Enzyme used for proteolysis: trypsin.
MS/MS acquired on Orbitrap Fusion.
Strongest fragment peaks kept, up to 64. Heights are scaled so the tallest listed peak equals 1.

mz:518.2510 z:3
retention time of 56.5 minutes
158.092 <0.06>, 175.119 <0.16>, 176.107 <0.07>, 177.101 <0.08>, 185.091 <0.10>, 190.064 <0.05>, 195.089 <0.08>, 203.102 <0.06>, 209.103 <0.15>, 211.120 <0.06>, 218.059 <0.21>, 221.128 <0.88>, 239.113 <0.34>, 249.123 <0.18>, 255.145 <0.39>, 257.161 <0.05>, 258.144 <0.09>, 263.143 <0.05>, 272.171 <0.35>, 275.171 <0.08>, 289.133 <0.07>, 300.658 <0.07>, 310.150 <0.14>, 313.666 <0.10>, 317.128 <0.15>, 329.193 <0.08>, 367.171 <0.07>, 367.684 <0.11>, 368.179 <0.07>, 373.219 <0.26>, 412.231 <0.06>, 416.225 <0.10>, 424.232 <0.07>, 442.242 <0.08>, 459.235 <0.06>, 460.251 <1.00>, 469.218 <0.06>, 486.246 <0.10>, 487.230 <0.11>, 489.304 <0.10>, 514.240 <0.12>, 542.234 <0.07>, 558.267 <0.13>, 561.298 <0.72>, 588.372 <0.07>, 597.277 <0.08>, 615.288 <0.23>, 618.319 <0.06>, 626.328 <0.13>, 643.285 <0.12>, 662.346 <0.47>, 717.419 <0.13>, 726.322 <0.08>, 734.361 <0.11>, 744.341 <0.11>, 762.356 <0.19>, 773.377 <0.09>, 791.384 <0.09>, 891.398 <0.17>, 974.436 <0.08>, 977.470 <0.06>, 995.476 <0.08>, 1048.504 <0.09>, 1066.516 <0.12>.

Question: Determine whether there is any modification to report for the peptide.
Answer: None to report.

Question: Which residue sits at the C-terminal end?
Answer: R, that is, arginine.

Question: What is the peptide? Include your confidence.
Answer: TFTHAGFETTSTPR 0.99

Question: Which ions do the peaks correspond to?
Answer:
158.092 y1-17
175.119 y1
185.091 int(TT-18)
203.102 int(TT)
209.103 int(HA)
211.120 int(TH-28)
221.128 a2
239.113 int(TH)
249.123 b2
255.145 y2-17
272.171 y2
310.150 int(THA)
367.171 int(THAG)
373.219 y3
442.242 y4-18
459.235 a4
460.251 y4
469.218 b4-18
487.230 b4
558.267 b5
561.298 y5
597.277 b6-18
615.288 b6
662.346 y6
734.361 a7
744.341 b7-18
762.356 b7
773.377 y7-18
791.384 y7
891.398 b8
974.436 b9-18
977.470 y9-18
995.476 y9
1048.504 y10-18
1066.516 y10

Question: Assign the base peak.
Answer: The ion y4 gives the peak at m/z 460.251; it corresponds to the last 4 residues (STPR), charge 1+.

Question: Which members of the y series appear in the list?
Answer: y1, y2, y3, y4, y5, y6, y7, y9 and y10.

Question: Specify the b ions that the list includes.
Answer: b2, b4, b5, b6, b7 and b8.

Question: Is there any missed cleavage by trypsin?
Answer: The peptide contains none.